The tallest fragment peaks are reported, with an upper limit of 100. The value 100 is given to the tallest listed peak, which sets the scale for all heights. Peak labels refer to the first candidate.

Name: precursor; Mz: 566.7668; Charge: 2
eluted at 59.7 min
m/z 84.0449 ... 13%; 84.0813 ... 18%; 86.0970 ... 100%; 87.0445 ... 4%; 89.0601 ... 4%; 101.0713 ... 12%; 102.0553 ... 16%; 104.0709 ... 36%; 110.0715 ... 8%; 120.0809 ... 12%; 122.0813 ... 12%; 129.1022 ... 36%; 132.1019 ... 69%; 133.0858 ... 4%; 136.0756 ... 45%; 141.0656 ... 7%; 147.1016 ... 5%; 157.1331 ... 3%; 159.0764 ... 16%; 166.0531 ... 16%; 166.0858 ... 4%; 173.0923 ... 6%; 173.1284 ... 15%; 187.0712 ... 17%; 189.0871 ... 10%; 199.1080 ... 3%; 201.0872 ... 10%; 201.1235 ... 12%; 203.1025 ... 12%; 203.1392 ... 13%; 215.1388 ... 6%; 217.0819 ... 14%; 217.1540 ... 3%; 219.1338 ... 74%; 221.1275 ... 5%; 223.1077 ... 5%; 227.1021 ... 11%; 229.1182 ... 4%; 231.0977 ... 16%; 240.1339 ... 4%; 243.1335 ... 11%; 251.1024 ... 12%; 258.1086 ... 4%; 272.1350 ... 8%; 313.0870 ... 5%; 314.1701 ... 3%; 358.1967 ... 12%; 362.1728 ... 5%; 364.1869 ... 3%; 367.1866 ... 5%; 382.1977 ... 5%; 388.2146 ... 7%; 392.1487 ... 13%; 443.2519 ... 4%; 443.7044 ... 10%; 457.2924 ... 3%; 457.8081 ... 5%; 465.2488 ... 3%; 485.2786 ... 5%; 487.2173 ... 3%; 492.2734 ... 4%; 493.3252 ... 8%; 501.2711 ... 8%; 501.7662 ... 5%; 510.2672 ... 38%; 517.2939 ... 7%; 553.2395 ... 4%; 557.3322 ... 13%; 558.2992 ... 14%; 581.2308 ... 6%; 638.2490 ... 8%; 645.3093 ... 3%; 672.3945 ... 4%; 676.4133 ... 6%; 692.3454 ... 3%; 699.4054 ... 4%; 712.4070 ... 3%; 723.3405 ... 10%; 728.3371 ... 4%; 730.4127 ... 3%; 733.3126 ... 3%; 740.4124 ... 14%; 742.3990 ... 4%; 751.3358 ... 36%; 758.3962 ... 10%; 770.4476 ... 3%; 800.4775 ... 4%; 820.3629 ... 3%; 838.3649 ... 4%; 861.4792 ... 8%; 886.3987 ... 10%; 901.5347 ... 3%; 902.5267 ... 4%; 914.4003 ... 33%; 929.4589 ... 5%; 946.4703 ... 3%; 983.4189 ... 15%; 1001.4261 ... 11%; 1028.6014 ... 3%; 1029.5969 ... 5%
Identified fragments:
y1 +L: 132.1019
y2 +S: 219.1338
y3 +Y: 382.1977
y8: 946.4703
b2 +GE: 187.0712
b5 +QEH: 581.2308
b6 +G: 638.2490
b7 +L: 751.3358
b8 +Y: 914.4003
b9 +S: 1001.4261
y2-18: 201.1235
y3-18: 364.1869
b9-18: 983.4189
a2: 159.0764
a5: 553.2395
a7: 723.3405
a8: 886.3987
int YS-28: 223.1077
int YS: 251.1024
int EQ: 258.1086
imm E-18: 84.0449
imm L/I: 86.0970
imm Q: 101.0713
imm E: 102.0553
imm H: 110.0715
imm Y: 136.0756
Sequences that fit: {"GEQEHGLYSL": 0.95}
Mods: none | Error: -0.5 ppm | Taxon: Homo sapiens | Residues the ladder does not order: G1-E2, Q3-H5

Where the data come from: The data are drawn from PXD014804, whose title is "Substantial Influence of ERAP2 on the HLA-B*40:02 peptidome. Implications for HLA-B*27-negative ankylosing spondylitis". The analysed material came from Homo sapiens. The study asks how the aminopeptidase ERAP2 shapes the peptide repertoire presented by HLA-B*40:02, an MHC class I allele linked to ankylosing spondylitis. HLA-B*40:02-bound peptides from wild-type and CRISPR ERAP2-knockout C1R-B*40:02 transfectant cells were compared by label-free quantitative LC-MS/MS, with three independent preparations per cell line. Recorded for this sample: strain: HMy2.C1R transfected with HLA-B*40:02; material: B lymphoblastoid cells; extract: HLA class I-bound peptides (W6/32 immunoaffinity, acid elution). The peptides went into the measurement without being digested by a protease. Fragmentation by HCD; spectra measured on Q Exactive.